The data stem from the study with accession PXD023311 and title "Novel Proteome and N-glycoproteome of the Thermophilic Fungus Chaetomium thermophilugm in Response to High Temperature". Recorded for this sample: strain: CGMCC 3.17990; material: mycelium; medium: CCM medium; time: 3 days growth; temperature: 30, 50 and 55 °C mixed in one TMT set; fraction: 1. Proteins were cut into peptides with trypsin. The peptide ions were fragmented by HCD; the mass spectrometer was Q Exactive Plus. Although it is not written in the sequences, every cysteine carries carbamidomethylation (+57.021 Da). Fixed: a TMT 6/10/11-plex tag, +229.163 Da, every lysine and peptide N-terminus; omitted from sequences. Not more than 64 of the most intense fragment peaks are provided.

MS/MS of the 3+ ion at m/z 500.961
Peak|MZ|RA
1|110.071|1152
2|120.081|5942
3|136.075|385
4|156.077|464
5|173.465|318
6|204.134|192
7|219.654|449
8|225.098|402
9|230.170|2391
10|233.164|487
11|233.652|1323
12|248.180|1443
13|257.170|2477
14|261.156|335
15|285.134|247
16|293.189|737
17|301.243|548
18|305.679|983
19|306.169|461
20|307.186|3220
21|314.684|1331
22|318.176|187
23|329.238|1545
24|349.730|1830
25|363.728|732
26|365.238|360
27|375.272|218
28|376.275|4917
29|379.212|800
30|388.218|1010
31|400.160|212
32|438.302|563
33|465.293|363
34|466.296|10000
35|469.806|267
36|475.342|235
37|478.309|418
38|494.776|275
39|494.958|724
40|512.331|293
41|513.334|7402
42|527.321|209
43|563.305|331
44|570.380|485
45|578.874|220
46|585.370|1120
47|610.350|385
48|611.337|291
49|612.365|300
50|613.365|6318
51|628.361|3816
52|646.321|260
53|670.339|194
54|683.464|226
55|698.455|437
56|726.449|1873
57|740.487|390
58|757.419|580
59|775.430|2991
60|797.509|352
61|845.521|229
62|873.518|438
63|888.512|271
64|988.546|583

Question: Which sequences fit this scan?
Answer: VHFIFN(deam)HK - 0.99

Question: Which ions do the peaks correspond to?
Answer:
110.071 immonium H
120.081 immonium F
230.170 tag ion
233.652 b2++
257.170 y2++
285.134 HF internal
301.243 a1
306.169 y3-NH3++
307.186 b3++
314.684 y3++
329.238 b1
363.728 b4++
376.275 y1
388.218 y4++
400.160 FN(deam)H internal
438.302 a2
466.296 b2
494.776 b6++
494.958 precursor-H2O+++
513.334 y2
563.305 b7++
585.370 a3
610.350 y3-H2O
611.337 y3-NH3
613.365 b3
628.361 y3
698.455 a4
726.449 b4
757.419 y4-H2O
775.430 y4
845.521 a5
873.518 b5
888.512 y5
988.546 b6

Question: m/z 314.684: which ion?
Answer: It is y3++ at m/z 314.684: the last 3 residues (NHK), charge 2+.

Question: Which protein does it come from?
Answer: Calnexin-like protein (CTHT_0053590, G0SBH4, Chaetomium thermophilum), residues 193 to 200.

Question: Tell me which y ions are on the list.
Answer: y1, y2, y3, y4 and y5.